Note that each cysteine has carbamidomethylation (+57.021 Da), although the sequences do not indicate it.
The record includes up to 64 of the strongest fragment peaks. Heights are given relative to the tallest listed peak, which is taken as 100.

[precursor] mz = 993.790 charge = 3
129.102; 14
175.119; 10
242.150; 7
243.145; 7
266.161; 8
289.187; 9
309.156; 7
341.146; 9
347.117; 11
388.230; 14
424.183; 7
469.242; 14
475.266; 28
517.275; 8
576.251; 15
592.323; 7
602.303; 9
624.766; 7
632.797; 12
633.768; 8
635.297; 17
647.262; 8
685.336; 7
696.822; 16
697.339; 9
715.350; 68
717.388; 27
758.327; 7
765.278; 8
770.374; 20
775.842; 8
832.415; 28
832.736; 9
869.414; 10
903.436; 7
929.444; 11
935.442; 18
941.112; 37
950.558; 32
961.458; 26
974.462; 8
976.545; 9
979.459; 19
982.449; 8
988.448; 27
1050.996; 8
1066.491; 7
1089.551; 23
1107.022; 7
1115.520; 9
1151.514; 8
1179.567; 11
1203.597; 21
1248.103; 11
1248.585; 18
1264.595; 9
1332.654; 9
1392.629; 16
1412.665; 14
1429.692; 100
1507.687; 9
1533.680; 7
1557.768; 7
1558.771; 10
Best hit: [+43.0058]-DPTQHKEDEGEIQPENKEDSIENVR
Conf.: almost certain
Formula: C121H191N37O51; Theoretical neutral mass: 2978.3490 Da; Explained intensity: 55%; Protein match: Shootin-1 (SHTN1, A0MZ66); Precursor neutral mass: 2978.348 Da; Order not fixed by the main ion series: P2-Q4, D8-I12, S20-I21, N23-V24
Labelled peaks: y1 (175.12); y3 (388.23); y4 (517.28); y6 (717.39); y7 (832.42); y8 (961.46); y9 (1089.55); y10 (1203.60); y10++ (602.30); y11 (1332.65); y12 (1429.69); y12++ (715.35); y13 (1557.77); y18++ (1051.00); y19++ (1115.52); y20++ (1179.57); y21++ (1248.10); y24+++ (941.11); b13++ (775.84); y12-NH3 (1412.67); y13-H2O++ (770.37); int IQ (242.15); int NK (243.15); int HK (266.16); int PEN (341.15); int PENK (469.24); int PTQHK (592.32); y13 isotope (1558.77)

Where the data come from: The sample derives from Homo sapiens. Conditions of this sample: clinical group: histologically normal; time: adult; material: monocytes; extract: basic reversed-phase peptide fractionation; method: basic reversed-phase fractionation, LTQ Orbitrap Elite; fraction: 05. Peptides were produced with trypsin as the protease. Ion dissociation was performed by HCD.